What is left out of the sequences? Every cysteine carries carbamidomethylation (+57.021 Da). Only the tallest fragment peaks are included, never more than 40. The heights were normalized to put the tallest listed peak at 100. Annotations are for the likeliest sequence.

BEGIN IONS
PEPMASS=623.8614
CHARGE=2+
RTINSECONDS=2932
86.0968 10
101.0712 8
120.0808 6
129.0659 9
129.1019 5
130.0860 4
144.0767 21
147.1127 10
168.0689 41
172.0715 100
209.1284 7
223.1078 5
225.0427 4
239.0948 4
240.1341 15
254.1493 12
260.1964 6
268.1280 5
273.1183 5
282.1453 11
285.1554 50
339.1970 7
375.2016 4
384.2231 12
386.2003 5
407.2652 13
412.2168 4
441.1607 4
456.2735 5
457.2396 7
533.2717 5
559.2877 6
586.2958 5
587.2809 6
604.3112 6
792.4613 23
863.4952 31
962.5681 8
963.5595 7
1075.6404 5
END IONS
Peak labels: 86.0968 [immonium L/I], 101.0712 [immonium Q], 120.0808 [immonium F], 129.0659 [internal AG], 129.1019 [y1-H2O+], 130.0860 [y1-NH3+], 144.0767 [a1+], 147.1127 [y1+], 172.0715 [b1+], 260.1964 [y2+], 268.1280 [b2-NH3+], 273.1183 [internal GTN], 285.1554 [b2+], 375.2016 [internal NLF], 384.2231 [b3+], 386.2003 [internal GTNL], 407.2652 [y3+], 792.4613 [y7+], 863.4952 [y8+], 962.5681 [y9+], 1075.6404 [y10+]
Peptide matches:
* [+43.0058]-QIVAGTNLFIK (high)
Formula: C57H95N15O16; Theoretical neutral mass: 1245.7081 Da; Precursor mass error: +0.1 ppm; Explained intensity: 68%; Bond coverage: 7 of 10; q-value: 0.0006

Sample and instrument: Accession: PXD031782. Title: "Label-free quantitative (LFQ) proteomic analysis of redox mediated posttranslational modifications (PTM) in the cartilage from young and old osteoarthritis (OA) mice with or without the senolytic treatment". Derived from Mus musculus. The study asks whether intra-articular senolytic treatment (UBX0101, a p53/MDM2 interaction inhibitor) changes oxidative post-translational modifications (advanced glycation and lipoxidation end products) and protein abundance in knee joint cartilage of young and aged mice with surgically induced osteoarthritis. Young (10 week) and aged (19 month) male mice received anterior cruciate ligament transection and then vehicle or UBX0101 injections, and cartilage proteins were analysed by label-free proteomics. Enzyme used for proteolysis: trypsin. Which instrument? Q Exactive HF.